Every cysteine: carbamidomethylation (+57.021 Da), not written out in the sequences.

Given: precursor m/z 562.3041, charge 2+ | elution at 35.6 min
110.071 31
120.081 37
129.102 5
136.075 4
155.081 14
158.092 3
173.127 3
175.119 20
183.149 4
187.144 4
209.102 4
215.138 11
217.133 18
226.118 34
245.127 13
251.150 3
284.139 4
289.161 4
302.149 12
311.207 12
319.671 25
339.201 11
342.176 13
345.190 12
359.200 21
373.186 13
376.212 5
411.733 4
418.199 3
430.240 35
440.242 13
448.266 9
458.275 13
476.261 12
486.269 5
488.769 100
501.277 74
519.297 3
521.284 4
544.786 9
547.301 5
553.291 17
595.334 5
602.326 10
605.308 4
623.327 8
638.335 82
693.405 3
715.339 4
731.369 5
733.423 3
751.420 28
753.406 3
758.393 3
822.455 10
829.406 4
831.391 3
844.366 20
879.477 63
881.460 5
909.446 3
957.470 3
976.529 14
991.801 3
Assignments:
| m/z | ion |
|---|---|
| 110.071 | immonium H |
| 120.081 | immonium F |
| 155.081 | internal-PG |
| 158.092 | y1-NH3 |
| 175.119 | y1 |
| 209.102 | internal-HA |
| 217.133 | a2 |
| 226.118 | internal-PGA |
| 245.127 | b2 |
| 251.150 | internal-LH |
| 284.139 | b3-H2O |
| 302.149 | b3 |
| 319.671 | y6²⁺ |
| 339.201 | internal-PGAL |
| 342.176 | y3-NH3 |
| 345.190 | a4 |
| 359.200 | y3 |
| 373.186 | b4 |
| 376.212 | y7²⁺ |
| 411.733 | y8²⁺ |
| 430.240 | y4 |
| 440.242 | y9²⁺ |
| 458.275 | a5 |
| 476.261 | internal-PGALH |
| 486.269 | b5 |
| 488.769 | y10²⁺ |
| 501.277 | y5 |
| 547.301 | internal-PGALHA |
| 553.291 | parent-H2O²⁺ |
| 595.334 | a6 |
| 623.327 | b6 |
| 638.335 | y6 |
| 751.420 | y7 |
| 822.455 | y8 |
| 879.477 | y9 |
| 976.529 | y10 |
Top candidate: FPGALHAAPSR
P(correct): 99%
Could also be: -
Formula: C51H78N16O13
Error: +0.2 ppm
Explained intensity: 84%
Precursor neutral mass: 1122.594 Da
Residues whose order the peaks leave open: P9-S10

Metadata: The material is from Homo sapiens. Fragmentation: HCD.